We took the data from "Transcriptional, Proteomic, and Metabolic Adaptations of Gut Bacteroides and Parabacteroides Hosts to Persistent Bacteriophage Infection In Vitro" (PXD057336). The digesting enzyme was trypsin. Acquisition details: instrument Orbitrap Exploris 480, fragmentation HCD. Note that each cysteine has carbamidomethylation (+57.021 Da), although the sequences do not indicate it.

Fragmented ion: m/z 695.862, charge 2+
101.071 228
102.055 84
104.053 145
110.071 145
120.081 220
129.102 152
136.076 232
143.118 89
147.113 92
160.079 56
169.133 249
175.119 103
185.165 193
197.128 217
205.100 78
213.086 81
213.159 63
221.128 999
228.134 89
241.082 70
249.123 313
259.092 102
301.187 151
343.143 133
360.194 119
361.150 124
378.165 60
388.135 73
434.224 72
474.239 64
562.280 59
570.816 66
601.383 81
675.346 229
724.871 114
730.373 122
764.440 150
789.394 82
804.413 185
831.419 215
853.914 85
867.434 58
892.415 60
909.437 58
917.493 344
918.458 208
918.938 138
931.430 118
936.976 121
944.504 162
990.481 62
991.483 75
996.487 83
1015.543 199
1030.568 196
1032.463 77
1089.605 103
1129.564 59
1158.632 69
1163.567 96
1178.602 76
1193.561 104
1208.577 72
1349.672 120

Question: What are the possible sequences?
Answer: MTQIIELQGTEK
Est. probability: 99%
Next best: n/a

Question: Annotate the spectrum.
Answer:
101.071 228 Imm-Q
102.055 84 Imm-E
104.053 145 Imm-M
110.071 145 none
120.081 220 none
129.102 152 y1-H2O
136.076 232 none
143.118 89 none
147.113 92 y1
160.079 56 none
169.133 249 none
175.119 103 none
185.165 193 none
197.128 217 none
205.100 78 a2
213.086 81 none
213.159 63 none
221.128 999 none
228.134 89 none
241.082 70 none
249.123 313 none
259.092 102 none
301.187 151 none
343.143 133 b3-H2O
360.194 119 none
361.150 124 b3
378.165 60 none
388.135 73 none
434.224 72 y4
474.239 64 b4
562.280 59 y5
570.816 66 y10-H2O^2
601.383 81 none
675.346 229 none
724.871 114 none
730.373 122 none
764.440 150 none
789.394 82 none
804.413 185 y7
831.419 215 none
853.914 85 none
867.434 58 none
892.415 60 none
909.437 58 none
917.493 344 y8
918.458 208 none
918.938 138 none
931.430 118 none
936.976 121 none
944.504 162 none
990.481 62 none
991.483 75 none
996.487 83 none
1015.543 199 none
1030.568 196 y9
1032.463 77 none
1089.605 103 none
1129.564 59 none
1158.632 69 y10
1163.567 96 none
1178.602 76 none
1193.561 104 none
1208.577 72 none
1349.672 120 none

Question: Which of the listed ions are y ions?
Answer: y1, y4, y5, y7, y8, y9 and y10.

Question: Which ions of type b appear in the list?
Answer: b3 and b4.